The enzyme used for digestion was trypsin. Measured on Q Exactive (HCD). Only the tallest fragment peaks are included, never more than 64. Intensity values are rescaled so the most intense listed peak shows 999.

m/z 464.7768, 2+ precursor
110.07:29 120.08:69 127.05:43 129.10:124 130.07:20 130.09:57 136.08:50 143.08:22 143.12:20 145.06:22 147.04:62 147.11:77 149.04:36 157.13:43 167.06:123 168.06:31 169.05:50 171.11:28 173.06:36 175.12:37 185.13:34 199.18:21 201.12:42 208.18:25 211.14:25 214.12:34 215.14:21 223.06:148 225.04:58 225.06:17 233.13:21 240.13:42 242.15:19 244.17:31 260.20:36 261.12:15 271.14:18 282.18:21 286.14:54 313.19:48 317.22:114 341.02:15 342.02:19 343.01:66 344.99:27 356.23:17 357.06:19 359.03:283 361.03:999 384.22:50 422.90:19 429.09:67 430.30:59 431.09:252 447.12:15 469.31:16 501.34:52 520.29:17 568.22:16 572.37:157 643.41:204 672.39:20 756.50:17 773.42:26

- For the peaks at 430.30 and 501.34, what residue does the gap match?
  The difference is 71.04, which corresponds to alanine (A), residue mass 71.04.

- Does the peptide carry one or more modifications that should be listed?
  No modification to report.

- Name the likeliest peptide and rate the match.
  * GDIAAAIGLK	0.99

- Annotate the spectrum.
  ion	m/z
y1-H2O	129.10
y1-NH3	130.09
a2	145.06
y1	147.11
b2	173.06
internal AAA	214.12
internal AIG	242.15
y2	260.20
b3	286.14
internal AAIG	313.19
y3	317.22
y4	430.30
y5	501.34
y6	572.37
y7	643.41
y8	756.50

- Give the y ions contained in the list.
  y1, y2, y3, y4, y5, y6, y7 and y8.

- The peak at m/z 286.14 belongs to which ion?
  m/z 286.14 is labelled b3, which refers to the first 3 residues (GDI), charge 1+.